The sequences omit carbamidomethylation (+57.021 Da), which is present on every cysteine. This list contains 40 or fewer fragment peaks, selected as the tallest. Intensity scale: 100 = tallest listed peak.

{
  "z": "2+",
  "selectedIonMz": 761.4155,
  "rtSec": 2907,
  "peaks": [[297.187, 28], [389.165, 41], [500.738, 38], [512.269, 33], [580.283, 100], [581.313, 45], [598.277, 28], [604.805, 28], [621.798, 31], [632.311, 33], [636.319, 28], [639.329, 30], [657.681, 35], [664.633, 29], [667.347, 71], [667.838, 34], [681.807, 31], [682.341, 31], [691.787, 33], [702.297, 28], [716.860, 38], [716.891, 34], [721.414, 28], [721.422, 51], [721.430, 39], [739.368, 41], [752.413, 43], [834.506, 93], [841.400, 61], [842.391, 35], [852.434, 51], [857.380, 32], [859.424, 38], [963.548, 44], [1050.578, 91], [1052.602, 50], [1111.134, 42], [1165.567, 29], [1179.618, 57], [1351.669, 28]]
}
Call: AVATESEINFLTVK (0.90)
PTMs: none | Formula: C68H112N16O23 | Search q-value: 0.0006 | Protein: VCP-like ATPase (NEF87_005018, A0ABY6HYW3) | Location: 535-548 | Species: Candidatus Lokiarchaeum | Observed mass: 1520.816 Da | Residues the ladder does not order: A1-T4, N9-K14
Peak identities:
y6: 721.422
y7: 834.506
y8: 963.548
y9: 1050.578
y10: 1179.618
y10-18^2: 581.313
y12-18^2: 667.347
y12-17^2: 667.838
y13-18^2: 716.891
int ATES: 389.165

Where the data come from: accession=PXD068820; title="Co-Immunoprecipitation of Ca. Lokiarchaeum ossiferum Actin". The sample originates from Candidatus Lokiarchaeum ossiferum. Experimental condition: material: formaldehyde-crosslinked cell lysate; treatment: anti-Lokiactin antibody pull-down; extract: immunoprecipitation, on-bead digest. Digestion protease: trypsin. Instrument for these spectra: timsTOF HT.